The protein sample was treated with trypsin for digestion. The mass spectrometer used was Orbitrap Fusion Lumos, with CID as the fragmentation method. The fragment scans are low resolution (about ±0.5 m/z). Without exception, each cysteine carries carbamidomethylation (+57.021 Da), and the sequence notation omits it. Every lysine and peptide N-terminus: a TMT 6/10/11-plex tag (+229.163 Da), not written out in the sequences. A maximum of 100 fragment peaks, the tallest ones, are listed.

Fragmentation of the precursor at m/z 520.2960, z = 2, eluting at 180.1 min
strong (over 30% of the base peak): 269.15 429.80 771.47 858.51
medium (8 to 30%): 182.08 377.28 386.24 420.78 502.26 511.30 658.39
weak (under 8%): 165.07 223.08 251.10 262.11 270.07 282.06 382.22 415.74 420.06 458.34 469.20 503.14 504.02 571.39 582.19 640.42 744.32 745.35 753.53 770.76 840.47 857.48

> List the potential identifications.
EVLSISY [firm]

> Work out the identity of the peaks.
b5 = 771.47; b6 = 858.51; y2 = 269.15; p-H2O++ = 511.30; y1 = 182.08; b4 = 658.39; b3 = 571.39; b6-H2O = 840.47; y3 = 382.22; y4 = 469.20; y1-NH3 = 165.07; y2-H2O = 251.10; b4-H2O = 640.42

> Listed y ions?
y1, y2, y3 and y4.

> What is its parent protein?
Cytochrome c oxidase subunit 1 (Mt-co1, P05503), residues 481 to 487; the same sequence is also encoded elsewhere (other genes: 3).

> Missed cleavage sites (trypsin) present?
Zero missed sites.